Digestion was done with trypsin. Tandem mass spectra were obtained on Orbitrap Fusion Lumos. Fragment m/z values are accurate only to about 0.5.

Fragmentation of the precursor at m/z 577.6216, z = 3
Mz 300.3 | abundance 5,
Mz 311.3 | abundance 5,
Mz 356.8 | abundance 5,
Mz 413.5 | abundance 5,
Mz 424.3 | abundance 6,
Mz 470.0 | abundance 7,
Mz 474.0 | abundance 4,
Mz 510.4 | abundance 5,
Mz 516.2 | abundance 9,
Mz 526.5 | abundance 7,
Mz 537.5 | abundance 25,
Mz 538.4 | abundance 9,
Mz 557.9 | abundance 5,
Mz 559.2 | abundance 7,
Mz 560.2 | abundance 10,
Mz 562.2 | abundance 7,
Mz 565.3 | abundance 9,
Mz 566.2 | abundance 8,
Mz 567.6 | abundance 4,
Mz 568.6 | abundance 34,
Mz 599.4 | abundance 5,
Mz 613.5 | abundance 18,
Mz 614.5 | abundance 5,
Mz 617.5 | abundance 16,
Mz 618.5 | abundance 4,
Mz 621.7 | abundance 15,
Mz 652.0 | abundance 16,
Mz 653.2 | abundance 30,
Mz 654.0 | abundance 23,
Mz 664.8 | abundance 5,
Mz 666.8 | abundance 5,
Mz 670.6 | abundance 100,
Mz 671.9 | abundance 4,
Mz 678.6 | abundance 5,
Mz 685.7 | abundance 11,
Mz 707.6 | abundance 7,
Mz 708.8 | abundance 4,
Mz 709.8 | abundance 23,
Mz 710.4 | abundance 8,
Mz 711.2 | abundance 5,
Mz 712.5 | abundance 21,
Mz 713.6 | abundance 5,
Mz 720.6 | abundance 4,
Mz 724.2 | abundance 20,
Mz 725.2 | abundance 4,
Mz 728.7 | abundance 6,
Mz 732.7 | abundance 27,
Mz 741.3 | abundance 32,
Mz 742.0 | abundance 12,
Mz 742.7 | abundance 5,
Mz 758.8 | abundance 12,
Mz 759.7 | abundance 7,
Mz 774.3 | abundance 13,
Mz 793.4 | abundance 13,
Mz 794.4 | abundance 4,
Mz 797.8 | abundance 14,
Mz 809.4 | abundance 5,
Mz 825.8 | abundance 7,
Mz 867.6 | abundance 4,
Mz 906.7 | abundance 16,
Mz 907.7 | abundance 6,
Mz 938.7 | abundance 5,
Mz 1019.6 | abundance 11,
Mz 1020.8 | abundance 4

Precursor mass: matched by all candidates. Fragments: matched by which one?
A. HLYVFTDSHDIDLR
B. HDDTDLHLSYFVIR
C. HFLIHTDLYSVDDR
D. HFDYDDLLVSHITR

Answer: D

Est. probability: 0.99
Annotated peaks: 526.5 y4, 613.5 y5 +S, 712.5 y6 +V, 356.8 y6++, 825.8 y7 +L, 413.5 y7++, 938.7 y8 +L, 470.0 y8++, 724.2 y12++, 797.8 y13++ +F, 793.4 b6, 1019.6 b8 +LL, 510.4 b8++, 560.2 b9++ +V, 614.5 y5 13C, 713.6 y6 13C, 794.4 b6 13C, 1020.8 b8 13C